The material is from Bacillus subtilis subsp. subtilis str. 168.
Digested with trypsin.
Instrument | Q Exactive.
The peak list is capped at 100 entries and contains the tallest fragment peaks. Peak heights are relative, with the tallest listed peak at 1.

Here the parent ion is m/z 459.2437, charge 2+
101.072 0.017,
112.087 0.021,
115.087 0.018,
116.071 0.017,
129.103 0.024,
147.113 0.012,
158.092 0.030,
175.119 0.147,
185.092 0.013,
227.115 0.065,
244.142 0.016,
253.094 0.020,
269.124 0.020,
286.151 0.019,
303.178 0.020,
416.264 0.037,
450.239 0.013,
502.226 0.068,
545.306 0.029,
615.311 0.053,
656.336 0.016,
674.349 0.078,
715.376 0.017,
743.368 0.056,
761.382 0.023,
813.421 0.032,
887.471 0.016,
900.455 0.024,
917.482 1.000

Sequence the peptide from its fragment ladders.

The precursor has m/z 459.2437 and charge 2+, which gives a neutral mass of 916.473 Da.

Starting from water plus a proton (19.018), the y series reads from the C-terminus:
y1 175.119: +156.101 = R
y2 303.178: +128.059 = Q
y3 416.264: +113.086 = L/I
y4 545.306: +129.042 = E
y5 674.349: +129.043 = E
From the last y ion to the intact peptide (MH+): 243.13 = a gap consistent with D + K, or R + S

Take a proton (1.007) as the start and read the b series from the N-terminus:
b2 244.142: +243.135 = a gap consistent with D + K, or R + S
b4 502.226: +258.084 = perhaps E + E
b5 615.311: +113.085 = L/I
b6 743.368: +128.057 = Q
The gap from the last b ion to the whole peptide (MH+, less water) is 156.10, which corresponds to R

What the steps support is [243.135 Da]EELQR; they leave the rest open. L = Leu or Ile.

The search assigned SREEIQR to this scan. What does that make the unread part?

243.135 Da is SR, whose residues add up to 243.133.
The peptide's calculated mass is 916.473 Da.

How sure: very high
Assignments: {"917.48": "p", "175.12": "y1", "674.35": "y5", "502.23": "b4", "227.12": "b2-NH3", "743.37": "b6", "615.31": "b5", "416.26": "y3", "813.42": "y6-NH3", "158.09": "y1-NH3", "545.31": "y4", "112.09": "R-NH3 immonium", "303.18": "y2", "286.15": "y2-NH3", "715.38": "a6", "101.07": "Q immonium", "244.14": "b2", "656.34": "y5-H2O", "450.24": "p-H2O++"}